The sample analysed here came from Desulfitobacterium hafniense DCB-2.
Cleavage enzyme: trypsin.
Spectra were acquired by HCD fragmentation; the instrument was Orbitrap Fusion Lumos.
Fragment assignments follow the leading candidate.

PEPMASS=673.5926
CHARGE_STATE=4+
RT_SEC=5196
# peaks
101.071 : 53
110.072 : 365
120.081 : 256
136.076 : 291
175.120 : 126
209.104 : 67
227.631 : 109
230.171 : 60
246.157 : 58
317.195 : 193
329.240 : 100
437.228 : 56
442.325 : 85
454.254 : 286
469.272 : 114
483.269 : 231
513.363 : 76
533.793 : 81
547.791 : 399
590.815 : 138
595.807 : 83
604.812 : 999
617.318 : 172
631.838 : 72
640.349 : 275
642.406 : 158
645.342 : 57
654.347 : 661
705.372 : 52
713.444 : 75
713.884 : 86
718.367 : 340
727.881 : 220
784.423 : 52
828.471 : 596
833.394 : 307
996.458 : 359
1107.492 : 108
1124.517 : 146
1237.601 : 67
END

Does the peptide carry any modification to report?
Yes. What should be reported: a TMT 6/10/11-plex tag on the N-terminus.

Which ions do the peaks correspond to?
101.071	imm. Q
110.072	imm. H
120.081	imm. F
136.076	imm. Y
175.120	y1
209.104	int. HA
227.631	y4++
230.171	tag ion
246.157	y2
317.195	y3
329.240	b1
437.228	y4-NH3
442.325	b2
454.254	y4
483.269	b7++
513.363	b3
547.791	b8++
595.807	b9-H2O++
604.812	b9++
617.318	y5
642.406	b4
645.342	b10-H2O++
654.347	b10++
713.444	b5
718.367	y6
727.881	b11++
784.423	b12++
828.471	b6
833.394	y7
996.458	y8
1107.492	y9-NH3
1124.517	y9
1237.601	y10

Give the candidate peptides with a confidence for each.
  (tmt)-VIAEADHENVFLQYDTYHAAR: 99%

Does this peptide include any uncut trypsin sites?
None were missed.